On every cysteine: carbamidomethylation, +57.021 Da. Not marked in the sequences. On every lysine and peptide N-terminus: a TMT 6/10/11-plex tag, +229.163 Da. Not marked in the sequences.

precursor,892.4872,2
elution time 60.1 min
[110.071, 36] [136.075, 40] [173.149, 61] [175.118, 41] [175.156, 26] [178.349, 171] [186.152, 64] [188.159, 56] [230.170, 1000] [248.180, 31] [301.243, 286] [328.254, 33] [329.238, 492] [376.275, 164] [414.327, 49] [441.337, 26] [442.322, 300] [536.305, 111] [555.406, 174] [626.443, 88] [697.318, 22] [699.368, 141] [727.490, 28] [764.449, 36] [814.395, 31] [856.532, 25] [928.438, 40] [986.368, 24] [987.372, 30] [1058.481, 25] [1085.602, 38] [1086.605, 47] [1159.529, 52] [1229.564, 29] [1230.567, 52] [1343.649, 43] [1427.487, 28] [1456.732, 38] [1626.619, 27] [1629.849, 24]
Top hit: VILATENDYCK - 99%
Formula: C73[13C]8H132N16[15N]2O24S
Mass error: +0.4 ppm
Cleavages seen: 10 of 10
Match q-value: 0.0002
Measured neutral mass: 1782.960 Da
Explained peaks: {"136.08": "imm. Y", "230.17": "whole tag", "301.24": "a1+", "329.24": "b1+", "376.28": "y1+", "414.33": "a2+", "442.32": "b2+", "536.31": "y2+", "555.41": "b3+", "626.44": "b4+", "699.37": "y3+", "727.49": "b5+", "814.40": "y4+", "856.53": "b6+", "928.44": "y5+", "1085.60": "b8+", "1086.61": "b8+ iso1", "1229.56": "y8+"}

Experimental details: The study covers Homo sapiens and Mus musculus. Sample details: material: patient-derived xenograft tumor; clinical group: ER-positive breast cancer; fraction: 05. Protease: trypsin. Instrument: LTQ Orbitrap (fragmentation by HCD).